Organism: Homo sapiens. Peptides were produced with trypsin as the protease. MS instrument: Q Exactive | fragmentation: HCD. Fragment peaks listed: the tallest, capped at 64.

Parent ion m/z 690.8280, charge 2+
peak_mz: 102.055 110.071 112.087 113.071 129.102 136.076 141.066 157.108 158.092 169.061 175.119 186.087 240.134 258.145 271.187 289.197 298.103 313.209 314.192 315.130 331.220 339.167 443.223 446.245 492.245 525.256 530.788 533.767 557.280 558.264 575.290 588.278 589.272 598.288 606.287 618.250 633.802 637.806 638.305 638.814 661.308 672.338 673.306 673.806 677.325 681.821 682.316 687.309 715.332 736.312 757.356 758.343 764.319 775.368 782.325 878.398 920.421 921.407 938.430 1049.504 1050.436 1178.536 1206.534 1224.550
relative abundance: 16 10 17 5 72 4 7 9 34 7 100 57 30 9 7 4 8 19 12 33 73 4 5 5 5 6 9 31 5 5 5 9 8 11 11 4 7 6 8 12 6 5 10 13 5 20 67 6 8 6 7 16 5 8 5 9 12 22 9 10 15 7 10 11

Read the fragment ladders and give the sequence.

The 2+ precursor ion, m/z 690.8280, has neutral mass 1379.641 Da.

From the C-terminus, the y series, with water plus one proton (19.018) as its origin:
y1 175.119: +156.101 = R
y2 331.220: +156.101 = R
y3 446.245: +115.025 = D
y4 575.290: +129.045 = E
y6 775.368: +200.078 = possibly A + E (order not shown)
y7 938.430: +163.062 = Y
Going from the last y ion to the whole peptide (MH+): 442.22 = an unread stretch

b fragments, read from the N-terminus, starting with one proton (1.007):
b2 186.087: +185.080 = possibly A + N, or G + Q (order not shown)
b3 315.130: +129.043 = E
b4 443.223: +128.093 = K
b5 606.287: +163.064 = Y
b6 677.325: +71.038 = A
b? 1050.436: +373.111 = an unread stretch
b? 1206.534: +156.098 = R
MH+ - H2O - last b ion: 156.10 = R

Joining the ladders at b 677.325 and y 575.290: 129.04 = E

The steps fix [185.080]EKYAEEDRR, where a mass stands for residues that they leave open.

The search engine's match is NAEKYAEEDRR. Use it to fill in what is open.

- NA: calculated 185.080, observed 185.080
Whole peptide: calculated 1379.643 Da, measured 1379.641.

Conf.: near certain
Ion assignments: Imm-E at 102.06; Imm-R-NH3 at 112.09; Imm-Y at 136.08; y1-H2O+ at 157.11; a2+ at 158.09; b2-NH3+ at 169.06; y1+ at 175.12; b2+ at 186.09; int. EK-H2O at 240.13; int. EK at 258.15; b3-NH3+ at 298.10; y2-H2O+ at 313.21; y2-NH3+ at 314.19; b3+ at 315.13; y2+ at 331.22; b6++ at 339.17; b4+ at 443.22; y3+ at 446.25; int. AEKY at 492.25; y8-NH3++ at 525.26; y8++ at 533.77; y4-H2O+ at 557.28; y4-NH3+ at 558.26; y4+ at 575.29; b5-H2O+ at 588.28; y9++ at 598.29; b5+ at 606.29; y10++ at 633.80; b6+ at 677.33; prec-H2O++ at 681.82; prec-NH3++ at 682.32; y5-NH3+ at 687.31; y6-H2O+ at 757.36; y6-NH3+ at 758.34; y6+ at 775.37; y7-H2O+ at 920.42; y7-NH3+ at 921.41; y7+ at 938.43; y8-NH3+ at 1049.50; b9+ at 1050.44; y9-NH3+ at 1178.54; b10+ at 1206.53